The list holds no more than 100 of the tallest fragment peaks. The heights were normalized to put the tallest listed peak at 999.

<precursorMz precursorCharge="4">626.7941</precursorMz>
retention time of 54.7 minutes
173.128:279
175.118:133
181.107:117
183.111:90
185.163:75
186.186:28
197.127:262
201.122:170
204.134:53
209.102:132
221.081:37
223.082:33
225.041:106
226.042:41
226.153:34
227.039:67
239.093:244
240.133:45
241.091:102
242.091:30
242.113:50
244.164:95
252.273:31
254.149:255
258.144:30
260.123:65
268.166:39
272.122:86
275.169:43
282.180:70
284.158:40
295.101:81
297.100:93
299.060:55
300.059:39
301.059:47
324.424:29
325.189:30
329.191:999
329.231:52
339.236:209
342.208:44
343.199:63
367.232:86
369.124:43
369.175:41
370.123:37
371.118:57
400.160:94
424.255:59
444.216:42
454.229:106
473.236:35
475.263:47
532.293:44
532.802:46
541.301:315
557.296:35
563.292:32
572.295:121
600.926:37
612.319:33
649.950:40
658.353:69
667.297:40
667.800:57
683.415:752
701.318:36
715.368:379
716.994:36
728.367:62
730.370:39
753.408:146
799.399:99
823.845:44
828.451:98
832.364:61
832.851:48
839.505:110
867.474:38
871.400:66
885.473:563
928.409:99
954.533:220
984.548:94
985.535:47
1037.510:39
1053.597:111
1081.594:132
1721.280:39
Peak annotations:
175.118  y1 +R
871.400  y7
928.409  y8 +G
667.297  y12^2
832.364  y15^2 +DTN
600.926  y16^3 +H
649.950  y17^3 +F
258.144  b3 +GVT
823.845  y15-NH3^2
240.133  b3-H2O
667.800  y12^2 13C
Likeliest peptide: GVTVTVFHDTNPGNHGPSDSFYR (confidence 90%)
Modified residues: none
Precursor mass error: -1.7 ppm
Cleavages seen: 8 of 22
Protein match: Uncharacterized protein (NITMOv2_2068, A0A0K2GC11)
Position in protein: 84-106
Taxon: Nitrospira moscoviensis
Order not shown by the fragments: G1-T3, V4-V6, D9-N11, P12-H15, P17-Y22
Another precursor seems to contribute: AVPVGIGTLDPGR/2 at m/z 626.35, with b3 268.166, y3 329.191, b4 367.232, b5 424.255, y4 444.216, y6 658.353, y7 715.368, y8 828.451, y9 885.473, y10 984.548, y11 1081.594

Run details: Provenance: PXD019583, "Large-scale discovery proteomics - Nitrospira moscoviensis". The sample under study is from Nitrospira moscoviensis. Recorded for this sample: run type: fraction series; strain: M-1; genome: NZ_CP011801.1; material: cells; medium: NOB mineral salts medium with nitrite; setting: membrane bioreactor, steady state; extract: soluble protein fraction, high pH reversed-phase fractionated; fraction: high pH fraction 5. The proteins had been digested by trypsin. Instrument of acquisition: Q Exactive.